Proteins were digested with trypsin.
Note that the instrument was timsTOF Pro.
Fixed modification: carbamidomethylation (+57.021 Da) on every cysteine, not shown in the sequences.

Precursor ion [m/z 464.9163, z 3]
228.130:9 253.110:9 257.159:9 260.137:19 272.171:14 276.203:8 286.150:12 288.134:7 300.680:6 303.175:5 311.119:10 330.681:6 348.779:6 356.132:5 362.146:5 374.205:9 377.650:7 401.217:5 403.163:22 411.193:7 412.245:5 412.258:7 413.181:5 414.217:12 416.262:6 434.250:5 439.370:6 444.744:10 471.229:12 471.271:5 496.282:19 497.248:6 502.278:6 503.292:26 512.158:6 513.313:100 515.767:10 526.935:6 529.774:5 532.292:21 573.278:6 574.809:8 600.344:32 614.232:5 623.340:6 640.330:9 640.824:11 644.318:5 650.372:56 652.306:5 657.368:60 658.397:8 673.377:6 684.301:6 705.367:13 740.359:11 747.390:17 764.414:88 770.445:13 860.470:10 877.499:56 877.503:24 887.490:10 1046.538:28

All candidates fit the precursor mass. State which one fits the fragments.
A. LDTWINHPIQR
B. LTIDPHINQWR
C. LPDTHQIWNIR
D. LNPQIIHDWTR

A - LDTWINHPIQR. Counting the matched b and y ions gives 9 for A, 1 for B, 1 for C and 3 for D.

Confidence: 0.99
Interpreted peaks: {"y2": 303.175, "y3": 416.262, "y4": 513.313, "y4 2+": 257.159, "y5": 650.372, "y6": 764.414, "y7": 877.499, "y8 2+": 532.292, "y10 2+": 640.330, "y2-NH3": 286.150, "y4-NH3": 496.282, "y6-NH3": 747.390, "y7-NH3": 860.470, "TW-CO internal": 260.137, "TW internal": 288.134, "TWI internal": 401.217, "DTW internal": 403.163}